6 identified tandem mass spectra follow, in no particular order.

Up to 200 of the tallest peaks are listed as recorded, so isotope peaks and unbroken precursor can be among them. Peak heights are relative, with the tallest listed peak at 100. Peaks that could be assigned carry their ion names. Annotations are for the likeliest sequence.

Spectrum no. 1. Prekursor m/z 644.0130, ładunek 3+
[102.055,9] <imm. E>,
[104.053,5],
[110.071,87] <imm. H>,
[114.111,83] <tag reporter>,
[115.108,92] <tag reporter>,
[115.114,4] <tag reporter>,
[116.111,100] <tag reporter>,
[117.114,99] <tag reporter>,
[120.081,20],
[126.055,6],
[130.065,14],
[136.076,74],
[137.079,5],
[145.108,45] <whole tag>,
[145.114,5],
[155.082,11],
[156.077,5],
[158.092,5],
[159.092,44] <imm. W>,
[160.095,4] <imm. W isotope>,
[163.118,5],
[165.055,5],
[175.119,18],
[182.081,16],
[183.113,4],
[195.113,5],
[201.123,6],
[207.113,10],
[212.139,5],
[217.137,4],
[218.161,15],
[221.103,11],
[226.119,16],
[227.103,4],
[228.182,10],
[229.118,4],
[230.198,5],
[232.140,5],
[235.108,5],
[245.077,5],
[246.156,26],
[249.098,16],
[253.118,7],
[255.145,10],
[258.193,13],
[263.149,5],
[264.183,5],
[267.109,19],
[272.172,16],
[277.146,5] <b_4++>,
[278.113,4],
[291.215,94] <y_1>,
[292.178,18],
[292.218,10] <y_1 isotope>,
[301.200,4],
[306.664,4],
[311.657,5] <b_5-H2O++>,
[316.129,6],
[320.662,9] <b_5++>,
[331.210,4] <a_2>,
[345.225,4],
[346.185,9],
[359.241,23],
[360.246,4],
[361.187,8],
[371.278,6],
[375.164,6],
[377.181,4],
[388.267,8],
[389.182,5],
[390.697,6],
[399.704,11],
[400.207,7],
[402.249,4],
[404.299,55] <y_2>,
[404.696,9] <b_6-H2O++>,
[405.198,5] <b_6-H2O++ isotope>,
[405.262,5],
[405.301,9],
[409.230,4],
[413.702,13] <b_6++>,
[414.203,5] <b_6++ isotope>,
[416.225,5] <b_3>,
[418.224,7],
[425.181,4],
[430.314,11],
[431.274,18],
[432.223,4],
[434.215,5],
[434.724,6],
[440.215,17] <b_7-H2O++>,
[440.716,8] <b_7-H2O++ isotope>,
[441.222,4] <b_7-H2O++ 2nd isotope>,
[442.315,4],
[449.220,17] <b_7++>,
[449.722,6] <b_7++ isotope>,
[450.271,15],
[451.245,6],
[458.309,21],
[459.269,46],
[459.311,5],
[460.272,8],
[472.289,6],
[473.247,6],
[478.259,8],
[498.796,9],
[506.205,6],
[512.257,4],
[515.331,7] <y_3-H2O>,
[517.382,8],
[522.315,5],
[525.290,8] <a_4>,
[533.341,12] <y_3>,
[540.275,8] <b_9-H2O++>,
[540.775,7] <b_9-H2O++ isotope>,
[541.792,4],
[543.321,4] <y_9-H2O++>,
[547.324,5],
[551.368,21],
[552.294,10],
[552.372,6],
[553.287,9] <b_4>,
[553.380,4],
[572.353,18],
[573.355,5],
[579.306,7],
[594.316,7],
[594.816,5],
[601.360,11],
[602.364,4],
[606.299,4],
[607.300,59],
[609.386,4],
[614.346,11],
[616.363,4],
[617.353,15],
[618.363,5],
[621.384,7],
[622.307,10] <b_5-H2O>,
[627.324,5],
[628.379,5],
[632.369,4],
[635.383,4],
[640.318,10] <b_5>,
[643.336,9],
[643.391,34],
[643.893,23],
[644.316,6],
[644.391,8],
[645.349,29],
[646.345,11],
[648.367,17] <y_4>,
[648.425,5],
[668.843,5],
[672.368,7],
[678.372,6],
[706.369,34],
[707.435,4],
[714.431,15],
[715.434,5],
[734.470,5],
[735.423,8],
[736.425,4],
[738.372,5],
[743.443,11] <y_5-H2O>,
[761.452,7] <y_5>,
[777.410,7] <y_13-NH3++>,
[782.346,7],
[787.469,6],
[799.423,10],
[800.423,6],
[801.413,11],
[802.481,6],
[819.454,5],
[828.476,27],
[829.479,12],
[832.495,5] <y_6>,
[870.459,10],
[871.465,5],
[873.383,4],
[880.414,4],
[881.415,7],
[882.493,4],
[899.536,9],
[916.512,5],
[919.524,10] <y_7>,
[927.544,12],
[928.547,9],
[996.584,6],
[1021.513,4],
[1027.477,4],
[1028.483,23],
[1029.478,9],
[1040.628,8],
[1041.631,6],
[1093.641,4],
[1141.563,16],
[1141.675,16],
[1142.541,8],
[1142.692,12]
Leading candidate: [+144.1021]-VDGHSWALSAIDELK[+144.1021] isolated at M+1
Posterior probability: 99%
Not ruled out: none
Mods: an iTRAQ 4-plex tag on the N-terminus and an iTRAQ 4-plex tag on K15; Calculated monoisotopic mass: 1928.0247 Da; Explained intensity: 39%

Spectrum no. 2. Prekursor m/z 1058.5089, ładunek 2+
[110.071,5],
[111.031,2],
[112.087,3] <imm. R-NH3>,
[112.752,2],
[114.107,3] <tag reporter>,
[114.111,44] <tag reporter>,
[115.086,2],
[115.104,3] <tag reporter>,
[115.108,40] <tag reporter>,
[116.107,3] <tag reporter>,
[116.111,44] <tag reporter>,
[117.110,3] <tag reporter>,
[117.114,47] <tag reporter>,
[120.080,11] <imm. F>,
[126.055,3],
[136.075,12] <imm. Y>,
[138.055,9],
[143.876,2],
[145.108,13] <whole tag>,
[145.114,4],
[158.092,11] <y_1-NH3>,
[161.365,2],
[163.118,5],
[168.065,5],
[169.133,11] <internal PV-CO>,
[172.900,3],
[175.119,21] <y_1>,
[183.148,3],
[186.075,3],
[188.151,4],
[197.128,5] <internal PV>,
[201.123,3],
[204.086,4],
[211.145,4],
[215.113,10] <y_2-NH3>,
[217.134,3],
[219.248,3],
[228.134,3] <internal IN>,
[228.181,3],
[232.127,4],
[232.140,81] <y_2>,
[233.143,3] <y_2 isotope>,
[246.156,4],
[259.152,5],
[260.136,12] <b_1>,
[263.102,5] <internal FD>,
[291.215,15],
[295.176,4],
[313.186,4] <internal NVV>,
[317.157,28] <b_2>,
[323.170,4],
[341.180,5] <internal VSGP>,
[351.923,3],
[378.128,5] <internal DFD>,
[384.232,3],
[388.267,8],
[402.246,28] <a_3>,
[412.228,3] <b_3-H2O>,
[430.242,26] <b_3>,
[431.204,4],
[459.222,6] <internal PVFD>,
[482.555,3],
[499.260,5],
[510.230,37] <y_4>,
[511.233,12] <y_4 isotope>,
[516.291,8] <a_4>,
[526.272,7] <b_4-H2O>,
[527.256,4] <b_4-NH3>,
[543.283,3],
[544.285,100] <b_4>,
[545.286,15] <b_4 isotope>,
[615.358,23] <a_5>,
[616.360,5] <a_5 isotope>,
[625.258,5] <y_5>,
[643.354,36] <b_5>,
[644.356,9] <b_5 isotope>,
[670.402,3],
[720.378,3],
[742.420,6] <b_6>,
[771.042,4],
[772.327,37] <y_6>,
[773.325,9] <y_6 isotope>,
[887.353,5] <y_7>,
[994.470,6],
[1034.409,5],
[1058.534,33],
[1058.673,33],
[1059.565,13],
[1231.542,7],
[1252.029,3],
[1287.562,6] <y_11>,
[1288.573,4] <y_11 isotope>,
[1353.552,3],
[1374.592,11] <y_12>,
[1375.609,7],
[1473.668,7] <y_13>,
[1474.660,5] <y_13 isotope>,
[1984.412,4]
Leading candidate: [+144.1021]-N[+0.9840]GINVVSGPVFDFDYDGR
Posterior probability: 98%
Not ruled out: none
Mods: an iTRAQ 4-plex tag on the N-terminus and deamidation on N1; Calculated monoisotopic mass: 2115.0031 Da; Explained intensity: 76%

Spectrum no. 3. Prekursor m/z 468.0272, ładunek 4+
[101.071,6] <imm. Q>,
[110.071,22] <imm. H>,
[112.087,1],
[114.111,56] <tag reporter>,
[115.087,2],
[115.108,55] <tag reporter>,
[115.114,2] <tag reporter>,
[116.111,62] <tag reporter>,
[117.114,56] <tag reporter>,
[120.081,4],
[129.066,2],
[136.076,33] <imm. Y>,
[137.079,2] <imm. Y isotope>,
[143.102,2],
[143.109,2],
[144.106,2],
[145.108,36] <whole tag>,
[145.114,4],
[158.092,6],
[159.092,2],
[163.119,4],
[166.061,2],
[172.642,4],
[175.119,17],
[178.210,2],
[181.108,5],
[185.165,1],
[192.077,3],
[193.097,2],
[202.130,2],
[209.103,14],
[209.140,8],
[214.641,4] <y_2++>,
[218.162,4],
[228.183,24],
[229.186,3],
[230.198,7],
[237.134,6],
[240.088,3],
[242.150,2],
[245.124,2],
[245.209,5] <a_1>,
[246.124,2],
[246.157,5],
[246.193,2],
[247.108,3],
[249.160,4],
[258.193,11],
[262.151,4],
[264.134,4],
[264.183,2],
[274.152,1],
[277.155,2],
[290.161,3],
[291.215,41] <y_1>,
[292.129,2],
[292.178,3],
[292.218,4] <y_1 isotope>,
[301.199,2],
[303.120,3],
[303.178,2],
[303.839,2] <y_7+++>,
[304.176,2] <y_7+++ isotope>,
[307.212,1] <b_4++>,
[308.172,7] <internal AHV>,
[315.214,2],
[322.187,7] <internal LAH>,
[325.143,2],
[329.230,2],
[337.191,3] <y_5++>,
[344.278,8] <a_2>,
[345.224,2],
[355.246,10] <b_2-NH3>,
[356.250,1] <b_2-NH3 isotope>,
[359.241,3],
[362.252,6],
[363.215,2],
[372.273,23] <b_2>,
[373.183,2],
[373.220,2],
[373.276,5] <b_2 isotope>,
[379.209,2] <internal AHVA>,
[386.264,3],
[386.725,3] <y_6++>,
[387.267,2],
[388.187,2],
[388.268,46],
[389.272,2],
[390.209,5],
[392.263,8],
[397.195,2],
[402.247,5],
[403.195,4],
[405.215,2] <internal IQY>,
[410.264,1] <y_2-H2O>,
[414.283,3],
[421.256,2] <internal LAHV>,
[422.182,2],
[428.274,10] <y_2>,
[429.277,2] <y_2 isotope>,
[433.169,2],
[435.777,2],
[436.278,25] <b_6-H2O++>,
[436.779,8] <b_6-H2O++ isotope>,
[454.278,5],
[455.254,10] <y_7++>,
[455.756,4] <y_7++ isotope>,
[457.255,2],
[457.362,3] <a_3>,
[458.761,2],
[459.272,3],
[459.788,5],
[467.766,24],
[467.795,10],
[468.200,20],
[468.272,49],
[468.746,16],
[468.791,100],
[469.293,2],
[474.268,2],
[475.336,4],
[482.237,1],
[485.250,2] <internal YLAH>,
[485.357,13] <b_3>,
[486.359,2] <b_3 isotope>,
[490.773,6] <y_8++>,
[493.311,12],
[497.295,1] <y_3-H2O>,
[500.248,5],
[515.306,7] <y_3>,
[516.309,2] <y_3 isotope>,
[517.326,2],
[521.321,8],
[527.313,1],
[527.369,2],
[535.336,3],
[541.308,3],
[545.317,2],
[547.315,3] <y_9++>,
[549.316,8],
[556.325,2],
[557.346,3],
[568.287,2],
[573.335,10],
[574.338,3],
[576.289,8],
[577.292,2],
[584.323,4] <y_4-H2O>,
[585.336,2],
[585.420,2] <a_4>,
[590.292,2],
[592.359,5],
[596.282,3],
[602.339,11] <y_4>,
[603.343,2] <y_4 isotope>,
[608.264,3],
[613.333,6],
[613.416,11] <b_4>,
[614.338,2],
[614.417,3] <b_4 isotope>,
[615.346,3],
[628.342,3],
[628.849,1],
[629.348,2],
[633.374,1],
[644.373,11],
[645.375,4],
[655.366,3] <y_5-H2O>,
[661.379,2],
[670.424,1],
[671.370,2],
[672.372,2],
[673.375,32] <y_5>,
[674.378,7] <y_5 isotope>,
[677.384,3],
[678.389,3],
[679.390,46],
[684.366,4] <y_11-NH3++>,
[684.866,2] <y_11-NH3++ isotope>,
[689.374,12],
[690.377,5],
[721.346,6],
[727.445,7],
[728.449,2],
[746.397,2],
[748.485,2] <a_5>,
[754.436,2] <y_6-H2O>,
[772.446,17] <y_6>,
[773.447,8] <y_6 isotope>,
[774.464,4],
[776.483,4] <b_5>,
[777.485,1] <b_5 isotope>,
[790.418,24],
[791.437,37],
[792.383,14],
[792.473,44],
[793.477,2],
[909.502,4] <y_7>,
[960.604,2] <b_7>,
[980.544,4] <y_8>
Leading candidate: K[+144.1021]VIQYLAHVASSHK[+144.1021]
Posterior probability: 90%
Not ruled out: [+144.1021]-KVIQYLAHVASSHK[+144.1021] 5%
Same sequence; the site is what is uncertain.
Mods: an iTRAQ 4-plex tag on K1 and an iTRAQ 4-plex tag on K14; Calculated monoisotopic mass: 1868.0876 Da; Explained intensity: 43%

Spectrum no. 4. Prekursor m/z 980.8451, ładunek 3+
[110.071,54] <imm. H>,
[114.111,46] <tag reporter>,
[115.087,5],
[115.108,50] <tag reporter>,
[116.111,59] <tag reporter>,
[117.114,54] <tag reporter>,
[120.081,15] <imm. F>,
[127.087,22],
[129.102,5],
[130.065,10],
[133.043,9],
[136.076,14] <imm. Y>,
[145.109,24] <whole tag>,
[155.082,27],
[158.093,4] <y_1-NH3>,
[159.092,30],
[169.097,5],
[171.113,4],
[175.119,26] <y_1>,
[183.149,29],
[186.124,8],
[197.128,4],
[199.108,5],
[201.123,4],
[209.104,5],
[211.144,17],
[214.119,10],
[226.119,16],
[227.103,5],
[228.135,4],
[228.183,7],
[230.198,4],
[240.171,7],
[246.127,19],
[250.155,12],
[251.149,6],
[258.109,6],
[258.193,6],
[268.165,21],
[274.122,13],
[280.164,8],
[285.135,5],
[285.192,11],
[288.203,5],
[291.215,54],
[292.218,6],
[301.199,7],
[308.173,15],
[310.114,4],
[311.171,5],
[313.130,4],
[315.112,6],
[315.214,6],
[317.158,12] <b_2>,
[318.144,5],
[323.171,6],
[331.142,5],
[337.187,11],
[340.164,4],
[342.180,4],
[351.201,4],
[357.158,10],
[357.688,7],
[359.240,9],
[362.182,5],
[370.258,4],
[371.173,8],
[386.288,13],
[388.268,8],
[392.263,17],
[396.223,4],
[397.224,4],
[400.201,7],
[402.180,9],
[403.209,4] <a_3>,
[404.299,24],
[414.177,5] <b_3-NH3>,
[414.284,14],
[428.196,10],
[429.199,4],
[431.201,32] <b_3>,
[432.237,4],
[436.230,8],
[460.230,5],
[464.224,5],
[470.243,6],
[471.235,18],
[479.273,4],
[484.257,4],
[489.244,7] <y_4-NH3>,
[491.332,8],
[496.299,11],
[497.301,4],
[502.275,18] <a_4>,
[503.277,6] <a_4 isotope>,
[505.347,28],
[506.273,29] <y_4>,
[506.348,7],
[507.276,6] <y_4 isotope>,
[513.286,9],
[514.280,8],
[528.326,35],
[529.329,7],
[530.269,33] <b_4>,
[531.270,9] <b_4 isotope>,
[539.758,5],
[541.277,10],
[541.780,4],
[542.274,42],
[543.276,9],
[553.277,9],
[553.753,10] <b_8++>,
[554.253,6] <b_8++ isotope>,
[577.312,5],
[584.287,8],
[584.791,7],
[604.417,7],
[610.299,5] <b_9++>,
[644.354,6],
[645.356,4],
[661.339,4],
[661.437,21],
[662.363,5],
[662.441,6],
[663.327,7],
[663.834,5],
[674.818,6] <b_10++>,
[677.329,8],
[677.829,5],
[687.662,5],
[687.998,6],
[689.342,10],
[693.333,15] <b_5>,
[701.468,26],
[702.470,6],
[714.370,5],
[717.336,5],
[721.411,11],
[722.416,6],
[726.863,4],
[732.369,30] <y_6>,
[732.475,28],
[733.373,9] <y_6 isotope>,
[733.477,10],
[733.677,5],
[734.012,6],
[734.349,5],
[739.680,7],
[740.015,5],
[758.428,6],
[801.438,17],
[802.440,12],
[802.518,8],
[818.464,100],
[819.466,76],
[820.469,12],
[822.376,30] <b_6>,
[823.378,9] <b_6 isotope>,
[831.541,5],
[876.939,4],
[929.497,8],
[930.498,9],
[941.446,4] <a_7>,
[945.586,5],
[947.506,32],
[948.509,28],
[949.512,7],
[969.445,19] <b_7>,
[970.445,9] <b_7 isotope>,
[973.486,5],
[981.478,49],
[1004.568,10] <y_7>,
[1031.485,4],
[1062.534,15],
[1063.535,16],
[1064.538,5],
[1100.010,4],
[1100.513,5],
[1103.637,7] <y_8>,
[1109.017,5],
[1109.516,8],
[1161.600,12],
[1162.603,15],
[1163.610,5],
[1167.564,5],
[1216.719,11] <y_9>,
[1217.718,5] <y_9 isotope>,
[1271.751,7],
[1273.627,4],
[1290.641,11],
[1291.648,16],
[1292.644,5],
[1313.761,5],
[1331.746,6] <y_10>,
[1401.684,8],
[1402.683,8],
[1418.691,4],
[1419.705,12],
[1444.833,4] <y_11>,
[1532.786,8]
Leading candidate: [+144.1021]-GDNVYEFHLEFLDLVK[+144.1021]PEPAYR isolated at M+1
Posterior probability: 99%
Not ruled out: none
Mods: an iTRAQ 4-plex tag on the N-terminus and an iTRAQ 4-plex tag on K16; Calculated monoisotopic mass: 2938.5109 Da; Explained intensity: 29%

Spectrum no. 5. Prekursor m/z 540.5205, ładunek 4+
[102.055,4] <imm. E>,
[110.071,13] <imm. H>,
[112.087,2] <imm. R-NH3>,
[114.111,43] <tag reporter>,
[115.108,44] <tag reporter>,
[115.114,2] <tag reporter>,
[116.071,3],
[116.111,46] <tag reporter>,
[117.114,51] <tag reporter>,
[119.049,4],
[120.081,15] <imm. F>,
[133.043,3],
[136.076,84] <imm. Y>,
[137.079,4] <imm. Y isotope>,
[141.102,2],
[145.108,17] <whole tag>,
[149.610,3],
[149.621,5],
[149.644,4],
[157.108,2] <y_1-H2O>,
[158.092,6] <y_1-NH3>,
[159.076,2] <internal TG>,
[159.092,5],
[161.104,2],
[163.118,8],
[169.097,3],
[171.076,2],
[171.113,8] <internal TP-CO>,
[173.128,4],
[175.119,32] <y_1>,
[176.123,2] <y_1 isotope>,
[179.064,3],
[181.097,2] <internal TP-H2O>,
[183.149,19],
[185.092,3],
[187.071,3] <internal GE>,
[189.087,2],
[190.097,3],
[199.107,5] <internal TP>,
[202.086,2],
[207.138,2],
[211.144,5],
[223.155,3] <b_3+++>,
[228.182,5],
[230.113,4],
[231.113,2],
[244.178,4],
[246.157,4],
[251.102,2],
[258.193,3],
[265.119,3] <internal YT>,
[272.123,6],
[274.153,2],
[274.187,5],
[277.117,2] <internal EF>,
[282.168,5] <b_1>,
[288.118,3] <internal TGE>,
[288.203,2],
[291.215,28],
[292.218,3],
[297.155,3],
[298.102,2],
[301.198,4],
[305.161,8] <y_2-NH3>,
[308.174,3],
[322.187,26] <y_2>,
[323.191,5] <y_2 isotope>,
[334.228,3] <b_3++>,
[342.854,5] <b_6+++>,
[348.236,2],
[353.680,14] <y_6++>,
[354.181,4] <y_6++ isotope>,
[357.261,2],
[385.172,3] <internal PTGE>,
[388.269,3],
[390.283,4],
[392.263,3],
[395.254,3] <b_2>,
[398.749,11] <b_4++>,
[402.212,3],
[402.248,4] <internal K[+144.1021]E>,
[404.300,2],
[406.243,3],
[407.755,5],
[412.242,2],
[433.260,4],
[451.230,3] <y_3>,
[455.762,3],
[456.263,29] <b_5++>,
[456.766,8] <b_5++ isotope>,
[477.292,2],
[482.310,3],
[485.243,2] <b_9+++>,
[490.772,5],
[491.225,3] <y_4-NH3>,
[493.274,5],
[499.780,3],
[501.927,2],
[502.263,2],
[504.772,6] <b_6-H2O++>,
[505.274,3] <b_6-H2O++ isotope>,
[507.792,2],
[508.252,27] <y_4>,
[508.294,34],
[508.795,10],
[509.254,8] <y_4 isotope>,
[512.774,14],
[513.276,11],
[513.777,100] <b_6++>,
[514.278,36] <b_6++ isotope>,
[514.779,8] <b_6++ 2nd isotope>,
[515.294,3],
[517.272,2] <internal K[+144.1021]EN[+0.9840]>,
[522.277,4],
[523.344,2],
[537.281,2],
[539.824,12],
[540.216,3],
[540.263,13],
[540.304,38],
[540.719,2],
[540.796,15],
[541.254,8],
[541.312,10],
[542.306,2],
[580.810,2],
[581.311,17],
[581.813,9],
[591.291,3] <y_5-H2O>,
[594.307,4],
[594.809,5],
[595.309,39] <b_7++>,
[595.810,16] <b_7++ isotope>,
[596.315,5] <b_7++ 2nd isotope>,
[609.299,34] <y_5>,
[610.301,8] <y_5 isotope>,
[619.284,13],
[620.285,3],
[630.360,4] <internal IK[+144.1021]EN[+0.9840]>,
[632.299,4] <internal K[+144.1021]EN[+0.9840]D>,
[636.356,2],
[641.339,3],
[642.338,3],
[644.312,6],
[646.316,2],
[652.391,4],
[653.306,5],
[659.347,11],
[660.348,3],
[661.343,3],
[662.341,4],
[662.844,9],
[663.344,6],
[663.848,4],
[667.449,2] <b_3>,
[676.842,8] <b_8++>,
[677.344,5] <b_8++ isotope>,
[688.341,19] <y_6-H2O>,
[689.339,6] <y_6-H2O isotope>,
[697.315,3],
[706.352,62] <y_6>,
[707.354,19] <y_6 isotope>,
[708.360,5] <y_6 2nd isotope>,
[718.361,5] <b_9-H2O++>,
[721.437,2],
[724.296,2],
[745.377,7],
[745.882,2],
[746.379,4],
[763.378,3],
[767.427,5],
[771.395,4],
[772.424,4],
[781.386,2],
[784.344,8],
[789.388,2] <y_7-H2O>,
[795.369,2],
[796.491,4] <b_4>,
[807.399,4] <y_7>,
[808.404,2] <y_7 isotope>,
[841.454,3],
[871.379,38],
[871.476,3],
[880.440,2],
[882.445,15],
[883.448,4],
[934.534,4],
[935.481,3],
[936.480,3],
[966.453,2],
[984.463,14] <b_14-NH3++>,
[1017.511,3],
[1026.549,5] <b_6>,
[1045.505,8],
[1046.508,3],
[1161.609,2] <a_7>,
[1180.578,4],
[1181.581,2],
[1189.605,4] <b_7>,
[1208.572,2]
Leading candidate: [+144.1021]-HIK[+144.1021]EN[+0.9840]DYYTPTGEFR
Posterior probability: 99%
Not ruled out: none
Mods: an iTRAQ 4-plex tag on the N-terminus, an iTRAQ 4-plex tag on K3 and deamidation on N5; Calculated monoisotopic mass: 2158.0575 Da; Explained intensity: 60%

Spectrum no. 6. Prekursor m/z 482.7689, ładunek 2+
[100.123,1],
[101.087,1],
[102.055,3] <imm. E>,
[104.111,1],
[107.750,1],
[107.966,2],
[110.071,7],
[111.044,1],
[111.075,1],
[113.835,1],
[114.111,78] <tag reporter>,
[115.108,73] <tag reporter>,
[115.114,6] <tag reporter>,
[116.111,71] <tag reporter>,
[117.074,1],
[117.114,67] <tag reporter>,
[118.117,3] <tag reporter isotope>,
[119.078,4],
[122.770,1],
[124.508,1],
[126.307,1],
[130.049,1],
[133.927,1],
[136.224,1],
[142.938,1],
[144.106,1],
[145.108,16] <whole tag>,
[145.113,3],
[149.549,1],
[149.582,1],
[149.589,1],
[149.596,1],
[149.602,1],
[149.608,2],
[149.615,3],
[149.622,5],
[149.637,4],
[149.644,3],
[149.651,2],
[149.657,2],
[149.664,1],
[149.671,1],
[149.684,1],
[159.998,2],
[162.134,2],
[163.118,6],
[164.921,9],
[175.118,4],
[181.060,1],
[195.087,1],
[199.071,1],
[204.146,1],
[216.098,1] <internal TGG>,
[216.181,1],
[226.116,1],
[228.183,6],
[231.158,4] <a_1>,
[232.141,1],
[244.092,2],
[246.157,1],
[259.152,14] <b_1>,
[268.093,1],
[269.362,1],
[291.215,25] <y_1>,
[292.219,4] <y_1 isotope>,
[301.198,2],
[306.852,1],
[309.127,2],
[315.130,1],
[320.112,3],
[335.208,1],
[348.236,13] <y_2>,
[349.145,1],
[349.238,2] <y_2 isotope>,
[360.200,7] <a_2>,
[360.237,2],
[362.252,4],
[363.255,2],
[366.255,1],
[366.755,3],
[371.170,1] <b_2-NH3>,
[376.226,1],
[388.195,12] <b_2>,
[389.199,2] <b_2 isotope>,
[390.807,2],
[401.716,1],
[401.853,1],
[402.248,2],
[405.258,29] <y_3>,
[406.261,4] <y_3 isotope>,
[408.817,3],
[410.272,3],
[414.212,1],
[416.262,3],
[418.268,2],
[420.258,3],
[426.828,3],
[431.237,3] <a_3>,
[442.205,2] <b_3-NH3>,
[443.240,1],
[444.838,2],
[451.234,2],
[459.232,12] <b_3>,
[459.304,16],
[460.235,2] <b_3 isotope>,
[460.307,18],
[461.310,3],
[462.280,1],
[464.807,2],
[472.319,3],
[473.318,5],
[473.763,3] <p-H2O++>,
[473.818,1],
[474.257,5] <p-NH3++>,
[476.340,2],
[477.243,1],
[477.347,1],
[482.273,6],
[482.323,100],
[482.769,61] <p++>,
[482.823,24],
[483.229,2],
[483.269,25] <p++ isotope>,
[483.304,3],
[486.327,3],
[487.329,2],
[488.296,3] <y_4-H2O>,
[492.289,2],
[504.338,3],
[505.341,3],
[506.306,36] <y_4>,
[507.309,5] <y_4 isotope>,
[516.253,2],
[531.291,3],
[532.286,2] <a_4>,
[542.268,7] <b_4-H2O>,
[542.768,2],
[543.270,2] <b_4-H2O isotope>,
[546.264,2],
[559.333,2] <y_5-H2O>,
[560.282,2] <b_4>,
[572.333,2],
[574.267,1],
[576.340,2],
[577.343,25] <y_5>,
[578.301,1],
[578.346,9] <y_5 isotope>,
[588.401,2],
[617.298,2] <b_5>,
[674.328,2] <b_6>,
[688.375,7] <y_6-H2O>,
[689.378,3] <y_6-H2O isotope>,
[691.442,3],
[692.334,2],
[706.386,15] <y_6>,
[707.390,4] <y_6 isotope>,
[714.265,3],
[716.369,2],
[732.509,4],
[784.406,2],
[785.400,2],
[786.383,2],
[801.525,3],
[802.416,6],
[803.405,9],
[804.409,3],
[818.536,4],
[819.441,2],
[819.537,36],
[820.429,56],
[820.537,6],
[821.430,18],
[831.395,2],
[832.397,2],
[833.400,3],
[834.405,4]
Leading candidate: [+144.1021]-NEATGGK[+144.1021]
Posterior probability: 99%
Not ruled out: none
Mods: an iTRAQ 4-plex tag on the N-terminus and an iTRAQ 4-plex tag on K7; Calculated monoisotopic mass: 963.5229 Da; Explained intensity: 55%

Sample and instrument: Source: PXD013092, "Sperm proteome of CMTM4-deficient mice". The sample was prepared from Mus musculus. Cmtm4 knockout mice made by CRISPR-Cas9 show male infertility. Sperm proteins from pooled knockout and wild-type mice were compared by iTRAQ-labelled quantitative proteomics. Peptides were generated by digestion with trypsin. Spectra from Q Exactive.